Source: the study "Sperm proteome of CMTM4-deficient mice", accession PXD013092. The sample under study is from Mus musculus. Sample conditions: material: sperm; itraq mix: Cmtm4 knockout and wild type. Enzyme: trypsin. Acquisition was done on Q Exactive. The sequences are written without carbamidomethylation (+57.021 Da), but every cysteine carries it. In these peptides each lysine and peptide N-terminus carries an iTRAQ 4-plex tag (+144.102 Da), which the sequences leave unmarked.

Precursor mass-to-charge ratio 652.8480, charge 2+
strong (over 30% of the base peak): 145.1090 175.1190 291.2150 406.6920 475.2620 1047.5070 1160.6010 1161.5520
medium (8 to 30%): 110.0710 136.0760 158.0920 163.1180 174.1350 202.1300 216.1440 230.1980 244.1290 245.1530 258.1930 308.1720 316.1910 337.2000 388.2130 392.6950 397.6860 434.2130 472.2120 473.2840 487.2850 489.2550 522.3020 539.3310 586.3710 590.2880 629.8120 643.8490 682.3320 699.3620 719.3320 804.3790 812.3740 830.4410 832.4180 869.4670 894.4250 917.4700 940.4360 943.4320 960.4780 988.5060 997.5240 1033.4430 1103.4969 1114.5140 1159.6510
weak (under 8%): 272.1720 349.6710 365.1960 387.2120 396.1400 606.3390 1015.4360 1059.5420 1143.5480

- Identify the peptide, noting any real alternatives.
  LSQLEDQATR 99%

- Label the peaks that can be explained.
  y1 = 175.12 | y9 = 1047.51 | whole tag = 145.11 | y4 = 475.26 | b3 = 473.28 | y7 = 832.42 | y5 = 590.29 | y1-NH3 = 158.09 | b1 = 258.19 | y6 = 719.33 | b6 = 830.44 | y8 = 960.48 | a1 = 230.20 | b4 = 586.37 | parent-H2O++ = 643.85

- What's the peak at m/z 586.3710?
  mz=586.3710; ion=b4; description=the first 4 residues (LSQL), charge 1+

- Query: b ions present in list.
  b1, b3, b4 and b6.

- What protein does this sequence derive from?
  Nuclear mitotic apparatus protein 1 (Numa1, E9Q7G0), residues 385 to 394.